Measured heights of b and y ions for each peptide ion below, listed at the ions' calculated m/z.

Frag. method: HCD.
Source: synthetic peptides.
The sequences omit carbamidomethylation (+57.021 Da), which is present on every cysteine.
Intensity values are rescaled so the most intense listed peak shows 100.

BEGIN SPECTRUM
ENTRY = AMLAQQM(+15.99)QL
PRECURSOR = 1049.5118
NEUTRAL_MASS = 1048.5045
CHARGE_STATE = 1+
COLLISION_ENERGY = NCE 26
mass/charge	INTENSITY	annotation
203.085	9	b2
260.160	16	y2
316.169	33	b3
387.206	29	b4
407.196	65	y3
515.265	42	b5
535.254	91	y4
643.323	94	b6
663.313	57	y5
734.350	58	y6
790.359	100	b7
847.434	55	y7
918.417	71	b8
END SPECTRUM

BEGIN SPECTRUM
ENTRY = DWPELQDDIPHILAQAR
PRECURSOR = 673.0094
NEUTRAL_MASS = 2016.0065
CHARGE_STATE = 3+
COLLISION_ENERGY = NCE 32
mass/charge	INTENSITY	annotation
175.119	5	y1
246.156	3	y2
302.114	23	b2
374.215	4	y3
404.743	12	y7++
445.252	18	y4
453.269	40	y8++
509.811	11	y9++
558.336	42	y5
567.325	8	y10++
624.838	10	y11++
671.420	28	y6
688.868	18	y12++
745.410	37	y13++
808.479	15	y7
809.931	18	y14++
858.457	41	y15++
905.532	100	y8
1018.616	9	y9
1133.643	8	y10
1248.670	11	y11
1376.728	5	y12
1489.812	3	y13
END SPECTRUM

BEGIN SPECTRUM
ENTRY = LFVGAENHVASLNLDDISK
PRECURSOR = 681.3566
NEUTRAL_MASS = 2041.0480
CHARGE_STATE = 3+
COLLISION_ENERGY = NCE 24
mass/charge	INTENSITY	annotation
234.145	3	y2
261.160	52	b2
347.229	2	y3
360.228	6	b3
462.256	2	y4
577.283	2	y5
656.349	1	y12++
690.367	2	y6
713.370	3	y13++
777.892	4	y14++
804.410	5	y7
813.410	6	y15++
841.921	62	y16++
891.455	100	y17++
917.494	1	y8
964.989	12	y18++
1004.526	3	y9
1075.563	6	y10
1174.631	2	y11
END SPECTRUM

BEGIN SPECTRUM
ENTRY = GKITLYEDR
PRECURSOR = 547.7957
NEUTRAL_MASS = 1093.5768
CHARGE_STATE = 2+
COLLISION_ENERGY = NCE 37
mass/charge	INTENSITY	annotation
175.119	47	y1
186.124	95	b2
290.146	32	y2
299.208	33	b3
400.255	6	b4
419.188	8	y3
513.340	2	b5
582.252	32	y4
695.336	32	y5
796.384	100	y6
909.468	56	y7
END SPECTRUM

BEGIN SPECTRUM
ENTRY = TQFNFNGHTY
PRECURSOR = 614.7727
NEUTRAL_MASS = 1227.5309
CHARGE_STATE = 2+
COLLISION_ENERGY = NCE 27
mass/charge	INTENSITY	annotation
182.081	6	y1
230.114	86	b2
283.129	6	y2
377.182	9	b3
420.188	7	y3
473.712	1	b8++
477.209	9	y4
491.225	4	b4
500.220	3	y8++
524.236	2	b9++
564.249	2	y9++
591.252	15	y5
638.293	2	b5
738.321	17	y6
852.363	32	y7
946.417	3	b8
999.432	100	y8
END SPECTRUM

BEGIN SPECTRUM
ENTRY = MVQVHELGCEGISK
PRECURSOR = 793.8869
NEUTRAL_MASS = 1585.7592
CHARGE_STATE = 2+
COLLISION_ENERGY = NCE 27
mass/charge	INTENSITY	annotation
147.113	12	y1
231.116	12	b2
234.145	37	y2
359.175	73	b3
404.250	18	y4
458.243	24	b4
533.293	4	y5
565.269	30	y10++
595.302	25	b5
614.803	13	y11++
620.776	12	b11++
678.832	45	y12++
693.324	5	y6
724.345	31	b6
728.367	20	y13++
750.345	41	y7
837.429	21	b7
863.429	34	y8
894.450	10	b8
992.472	54	y9
1054.481	5	b9
1129.531	100	y10
1183.523	9	b10
1228.599	28	y11
1240.545	17	b11
1353.629	20	b12
1356.658	9	y12
1440.661	5	b13
END SPECTRUM

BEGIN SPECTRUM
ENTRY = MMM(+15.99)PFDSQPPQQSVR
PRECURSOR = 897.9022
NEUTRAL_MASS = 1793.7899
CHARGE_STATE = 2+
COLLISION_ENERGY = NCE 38
mass/charge	INTENSITY	annotation
175.119	31	y1
263.088	19	b2
274.187	2	y2
361.219	5	y3
406.225	5	y7++
410.124	12	b3
489.278	5	y4
714.389	15	y6
811.442	100	y7
939.501	8	y8
1026.533	33	y9
1141.560	11	y10
1288.628	3	y11
1385.681	29	y12
END SPECTRUM

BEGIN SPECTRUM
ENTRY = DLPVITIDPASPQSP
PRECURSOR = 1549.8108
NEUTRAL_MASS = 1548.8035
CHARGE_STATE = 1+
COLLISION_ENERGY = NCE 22
mass/charge	INTENSITY	annotation
425.239	6	b4
428.214	16	y4
515.246	7	y5
538.324	9	b5
639.371	18	b6
683.336	100	y7
752.455	12	b7
798.363	56	y8
867.482	20	b8
911.447	8	y9
964.535	3	b9
1012.495	17	y10
1035.572	16	b10
1122.604	85	b11
1125.579	9	y11
1321.700	12	y13
1347.715	12	b13
1434.747	38	b14
END SPECTRUM

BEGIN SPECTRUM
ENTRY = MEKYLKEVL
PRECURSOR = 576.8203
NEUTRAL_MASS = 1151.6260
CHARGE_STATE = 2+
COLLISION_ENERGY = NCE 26
mass/charge	INTENSITY	annotation
132.102	17	y1
231.170	20	y2
261.090	36	b2
360.213	3	y3
389.185	9	b3
397.217	3	b6++
446.779	45	y7++
461.739	21	b7++
488.308	17	y4
511.273	100	b8++
552.249	19	b4
601.392	17	y5
665.333	23	b5
764.455	35	y6
793.428	11	b6
892.550	40	y7
922.470	24	b7
END SPECTRUM

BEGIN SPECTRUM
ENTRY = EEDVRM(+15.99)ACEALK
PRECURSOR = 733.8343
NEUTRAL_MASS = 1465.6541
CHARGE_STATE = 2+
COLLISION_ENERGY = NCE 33
mass/charge	INTENSITY	annotation
147.113	100	y1
259.092	8	b2
260.197	59	y2
331.234	36	y3
374.119	7	b3
424.184	3	b7++
460.277	8	y4
497.744	2	y8++
504.200	8	b8++
547.278	78	y9++
568.721	18	b9++
604.240	12	b10++
604.792	11	y10++
620.307	8	y5
629.289	9	b5
669.313	8	y11++
691.344	8	y6
776.324	4	b6
838.380	3	y7
847.361	8	b7
994.481	2	y8
1007.392	8	b8
1093.549	1	y9
1136.435	19	b9
1207.472	39	b10
1320.556	21	b11
END SPECTRUM

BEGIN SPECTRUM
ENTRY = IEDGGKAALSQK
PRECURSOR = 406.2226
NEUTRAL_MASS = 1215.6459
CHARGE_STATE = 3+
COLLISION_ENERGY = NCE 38
mass/charge	INTENSITY	annotation
147.113	100	y1
243.134	28	b2
275.171	25	y2
362.203	94	y3
373.232	8	y7++
401.743	8	y8++
430.253	41	y9++
475.287	38	y4
487.767	18	y10++
546.325	52	y5
617.362	94	y6
742.373	3	b8
745.457	9	y7
802.478	8	y8
859.500	19	y9
974.527	3	y10
END SPECTRUM